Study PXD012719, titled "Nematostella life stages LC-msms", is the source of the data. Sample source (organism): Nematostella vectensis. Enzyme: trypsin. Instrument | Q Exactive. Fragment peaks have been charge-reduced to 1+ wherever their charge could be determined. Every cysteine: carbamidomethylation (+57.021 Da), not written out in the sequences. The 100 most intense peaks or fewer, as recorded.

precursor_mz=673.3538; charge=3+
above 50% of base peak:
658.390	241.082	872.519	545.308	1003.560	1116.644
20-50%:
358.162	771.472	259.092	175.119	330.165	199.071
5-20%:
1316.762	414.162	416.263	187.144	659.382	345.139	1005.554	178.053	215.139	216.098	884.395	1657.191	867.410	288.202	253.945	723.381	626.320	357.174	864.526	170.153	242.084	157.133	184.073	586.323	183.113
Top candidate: [Acetyl]-SEVSQESIIMTLLEQIR [0.99]
Formula: C86H148N22O31S
Theoretical neutral mass: 2017.0402 Da
Matched intensity: 82%
Source protein: Uncharacterized protein (NEMVEDRAFT_v1g246829, A7SQU8)
Position in protein: 2-18
Organism: Nematostella vectensis
Observed mass: 2017.040 Da
Matched peaks: 175.119 y1 | 288.202 y2 | 416.263 y3 | 545.308 y4 | 658.390 y5 | 771.472 y6 | 872.519 y7 | 1003.560 y8 | 1116.644 y9 | 1316.762 y11 | 259.092 b2 | 358.162 b3 | 241.082 b2-H2O | 884.395 b8-H2O | 330.165 a3 | 187.144 int(TL-CO) | 215.139 int(TL) | 216.098 int(SQ) | 345.139 int(SQE) | 242.084 b2-H2O isotope